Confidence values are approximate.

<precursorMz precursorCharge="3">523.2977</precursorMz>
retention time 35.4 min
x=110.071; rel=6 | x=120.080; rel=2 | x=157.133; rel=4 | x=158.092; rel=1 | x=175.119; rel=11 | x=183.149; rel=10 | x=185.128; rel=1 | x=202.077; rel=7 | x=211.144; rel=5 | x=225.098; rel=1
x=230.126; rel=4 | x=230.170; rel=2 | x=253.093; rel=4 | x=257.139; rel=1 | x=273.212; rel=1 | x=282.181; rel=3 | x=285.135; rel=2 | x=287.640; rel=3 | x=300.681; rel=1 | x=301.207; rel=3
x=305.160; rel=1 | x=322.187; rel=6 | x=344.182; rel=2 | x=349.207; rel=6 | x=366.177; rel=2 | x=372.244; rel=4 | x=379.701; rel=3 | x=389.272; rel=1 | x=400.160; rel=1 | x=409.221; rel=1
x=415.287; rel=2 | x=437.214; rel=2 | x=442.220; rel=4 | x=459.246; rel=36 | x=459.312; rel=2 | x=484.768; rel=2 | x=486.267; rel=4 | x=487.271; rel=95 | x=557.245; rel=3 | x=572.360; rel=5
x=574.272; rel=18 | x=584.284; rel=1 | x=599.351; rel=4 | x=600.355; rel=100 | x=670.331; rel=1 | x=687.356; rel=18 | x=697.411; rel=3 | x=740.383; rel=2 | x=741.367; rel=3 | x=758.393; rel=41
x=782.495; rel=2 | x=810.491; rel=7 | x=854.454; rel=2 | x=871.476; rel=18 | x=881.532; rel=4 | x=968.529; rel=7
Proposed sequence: [TMT6plex]-AADLPLAIDHFR (tentative) / [TMT6plex]-AADIPLAIDHFR (tentative)
Mass alone cannot separate the I and L versions.
Observed mass: 1566.871 Da
Peak labels under the best match: 110.071 imm(H); 120.080 imm(F); 157.133 int(LA-CO); 158.092 y1-NH3; 175.119 y1; 183.149 int(LP-CO); 185.128 int(LA); 211.144 int(LP); 225.098 int(DH-CO); 230.126 y3++; 230.170 intact tag; 253.093 int(DH); 257.139 int(HF-CO); 273.212 a1; 282.181 int(PLA); 285.135 int(HF); 287.640 y4++; 301.207 b1; 305.160 y2-NH3; 322.187 y2; 344.182 y5++; 366.177 int(IDH); 372.244 b2; 379.701 y6++; 400.160 int(DHF); 437.214 int(AIDH); 442.220 y3-NH3; 459.246 y3; 484.768 y8++; 487.271 b3; 557.245 y4-NH3; 572.360 a4; 574.272 y4; 600.355 b4; 670.331 y5-NH3; 687.356 y5; 697.411 b5; 740.383 y6-H2O; 741.367 y6-NH3; 758.393 y6; 782.495 a6; 810.491 b6; 854.454 y7-NH3; 871.476 y7; 881.532 b7; 968.529 y8

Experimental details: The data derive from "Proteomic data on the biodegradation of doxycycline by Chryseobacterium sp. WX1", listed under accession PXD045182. This sample is of Chryseobacterium sp. P567 origin. Sample conditions: strain: WX1; material: cells; time: 24 h; medium: doxycycline degradation medium. The digesting enzyme was trypsin. Setup: Orbitrap Exploris 480, HCD.